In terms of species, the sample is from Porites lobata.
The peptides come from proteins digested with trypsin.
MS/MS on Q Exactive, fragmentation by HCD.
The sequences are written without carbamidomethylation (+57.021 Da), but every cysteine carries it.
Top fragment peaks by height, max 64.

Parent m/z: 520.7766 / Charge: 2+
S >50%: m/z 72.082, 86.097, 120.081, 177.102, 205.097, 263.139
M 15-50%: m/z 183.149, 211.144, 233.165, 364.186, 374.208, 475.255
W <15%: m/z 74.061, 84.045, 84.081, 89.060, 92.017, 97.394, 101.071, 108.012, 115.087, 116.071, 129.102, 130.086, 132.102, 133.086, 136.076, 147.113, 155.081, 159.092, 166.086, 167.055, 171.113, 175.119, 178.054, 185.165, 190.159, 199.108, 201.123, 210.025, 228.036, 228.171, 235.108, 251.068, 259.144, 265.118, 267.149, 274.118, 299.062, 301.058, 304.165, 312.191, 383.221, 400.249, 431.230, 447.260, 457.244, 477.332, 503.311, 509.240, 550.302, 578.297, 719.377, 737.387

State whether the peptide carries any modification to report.
Nope.

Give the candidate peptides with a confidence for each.
GFVPLYTPF
Probability correct: 0.95

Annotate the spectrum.
immonium V at 72.082, immonium T at 74.061, immonium L/I at 86.097, immonium F at 120.081, immonium Y at 136.076, y1 at 166.086, internal-TP-CO at 171.113, a2 at 177.102, internal-PL-CO at 183.149, internal-TP at 199.108, b2 at 205.097, internal-PL at 211.144, y2 at 263.139, internal-YT at 265.118, b3 at 304.165, y3 at 364.186, internal-PLY at 374.208, internal-PLYT at 475.255, y4-H2O at 509.240, y6-H2O at 719.377, y6 at 737.387

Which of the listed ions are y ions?
y1, y2, y3 and y6.

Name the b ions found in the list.
b2 and b3.